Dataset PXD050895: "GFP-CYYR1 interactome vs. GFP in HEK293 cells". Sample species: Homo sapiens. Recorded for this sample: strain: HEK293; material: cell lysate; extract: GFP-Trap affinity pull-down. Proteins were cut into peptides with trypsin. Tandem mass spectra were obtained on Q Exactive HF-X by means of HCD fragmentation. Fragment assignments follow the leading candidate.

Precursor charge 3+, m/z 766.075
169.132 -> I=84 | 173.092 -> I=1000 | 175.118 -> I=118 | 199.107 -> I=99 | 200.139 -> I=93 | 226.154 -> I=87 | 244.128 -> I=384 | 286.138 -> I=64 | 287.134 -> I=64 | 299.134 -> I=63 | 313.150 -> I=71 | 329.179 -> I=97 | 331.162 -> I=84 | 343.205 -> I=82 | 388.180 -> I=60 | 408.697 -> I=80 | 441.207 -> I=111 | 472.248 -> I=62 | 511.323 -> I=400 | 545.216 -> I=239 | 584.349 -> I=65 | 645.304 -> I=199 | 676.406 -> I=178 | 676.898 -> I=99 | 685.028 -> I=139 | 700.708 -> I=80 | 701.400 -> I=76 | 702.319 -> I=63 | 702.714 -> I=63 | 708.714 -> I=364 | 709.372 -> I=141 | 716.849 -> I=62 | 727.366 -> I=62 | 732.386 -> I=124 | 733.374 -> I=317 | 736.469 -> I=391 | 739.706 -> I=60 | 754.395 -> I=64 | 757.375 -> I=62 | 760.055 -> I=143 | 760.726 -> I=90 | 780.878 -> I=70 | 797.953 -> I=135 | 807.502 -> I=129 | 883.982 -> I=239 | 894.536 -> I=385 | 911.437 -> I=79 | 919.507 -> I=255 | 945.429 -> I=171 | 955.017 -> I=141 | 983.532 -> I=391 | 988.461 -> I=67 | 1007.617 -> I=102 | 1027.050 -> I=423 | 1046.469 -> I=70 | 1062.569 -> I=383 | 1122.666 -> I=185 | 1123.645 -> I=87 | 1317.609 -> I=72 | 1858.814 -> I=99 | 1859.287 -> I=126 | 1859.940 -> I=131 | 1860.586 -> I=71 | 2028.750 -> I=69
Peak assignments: 511.323 -> y(5) | 736.469 -> y(7) | 807.502 -> y(8) | 894.536 -> y(9) | 1007.617 -> y(10) | 1122.666 -> y(11) | 676.406 -> y(13)²⁺ | 797.953 -> y(15)²⁺ | 883.982 -> y(17)²⁺ | 919.507 -> y(18)²⁺ | 955.017 -> y(19)²⁺ | 983.532 -> y(20)²⁺ | 1027.050 -> y(21)²⁺ | 1062.569 -> y(22)²⁺ | 708.714 -> y(22)³⁺ | 173.092 -> b(2) | 244.128 -> b(3) | 331.162 -> b(4) | 388.180 -> b(5) | 702.319 -> b(9) | 945.429 -> b(11) | 1046.469 -> b(12) | 645.304 -> b(14)²⁺ | 780.878 -> b(17)²⁺ | 313.150 -> b(4)-H2O | 441.207 -> b(6)-H2O | 226.154 -> internal PK | 287.134 -> internal AASG
Candidate: TAASGAAGDKDTKDISAPKPGPLK
Confidence: 99%
Modifications: none; Elemental formula: C98H166N28O35; Calculated monoisotopic mass: 2295.2070 Da; Matched intensity: 65%; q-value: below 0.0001; Source protein: Cytoskeleton-associated protein 5 (CKAP5, Q14008); Taxon: Homo sapiens; Observed mass: 2295.203 Da; Residues the ladder does not order: T1-A2, G8-D9, K10-D11, P18-K19, P20-K24